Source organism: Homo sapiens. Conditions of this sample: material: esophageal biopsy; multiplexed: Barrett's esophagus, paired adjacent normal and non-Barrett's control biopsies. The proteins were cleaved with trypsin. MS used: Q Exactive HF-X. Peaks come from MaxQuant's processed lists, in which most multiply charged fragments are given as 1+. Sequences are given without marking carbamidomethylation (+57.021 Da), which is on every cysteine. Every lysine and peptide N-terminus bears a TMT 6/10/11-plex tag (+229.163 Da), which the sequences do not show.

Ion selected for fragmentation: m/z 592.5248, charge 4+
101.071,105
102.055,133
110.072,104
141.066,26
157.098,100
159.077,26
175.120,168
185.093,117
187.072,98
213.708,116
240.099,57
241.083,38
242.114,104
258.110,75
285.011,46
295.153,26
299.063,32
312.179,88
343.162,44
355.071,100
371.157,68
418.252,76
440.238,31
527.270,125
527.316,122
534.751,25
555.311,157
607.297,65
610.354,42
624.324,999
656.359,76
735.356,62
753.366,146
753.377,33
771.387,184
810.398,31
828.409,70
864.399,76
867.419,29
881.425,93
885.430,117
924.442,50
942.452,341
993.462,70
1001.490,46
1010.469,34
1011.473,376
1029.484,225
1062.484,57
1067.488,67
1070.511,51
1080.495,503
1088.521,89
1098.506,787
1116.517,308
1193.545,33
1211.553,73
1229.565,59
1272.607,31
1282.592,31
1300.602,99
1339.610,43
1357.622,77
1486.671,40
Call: STHTDGGGSSP[Oxidation]AGEQEPSQHR (fairly confident)
Mods: oxidation on P11
Elemental formula: C91[13C]4H148N31[15N]O39
Theoretical neutral mass: 2366.0686 Da
Matched intensity: 85%
Protein match: Papilin (PAPLN, O95428)
Protein positions: 822-842
What each peak is: imm. Q (101.071); imm. E (102.055); imm. H (110.072); int(P[Oxidation]A-CO) (157.098); int(GE-CO) (159.077); y1 (175.120); int(P[Oxidation]A) (185.093); int(GE) (187.072); int(EQ-H2O) (240.099); int(P[Oxidation]AG) (242.114); int(EQ) (258.110); y2-NH3 (295.153); y2 (312.179); int(P[Oxidation]AGE) (371.157); b2 (418.252); y3 (440.238); y4 (527.270); a3 (527.316); b3 (555.311); y5-NH3 (607.297); y5 (624.324); b4 (656.359); y6-H2O (735.356); y6 (753.366); b5-H2O (753.377); b5 (771.387); b6-H2O (810.398); b6 (828.409); y7-NH3 (864.399); b7-H2O (867.419); y7 (881.425); b7 (885.430); b8-H2O (924.442); b8 (942.452); a9 (1001.490); y8 (1010.469); b9-H2O (1011.473); b9 (1029.484); y9 (1067.488); a10 (1088.521); b10-H2O (1098.506); b10 (1116.517); b11-H2O (1211.553); b11 (1229.565); a12 (1272.607); b12-H2O (1282.592); b12 (1300.602); b13-H2O (1339.610); b13 (1357.622); b14 (1486.671)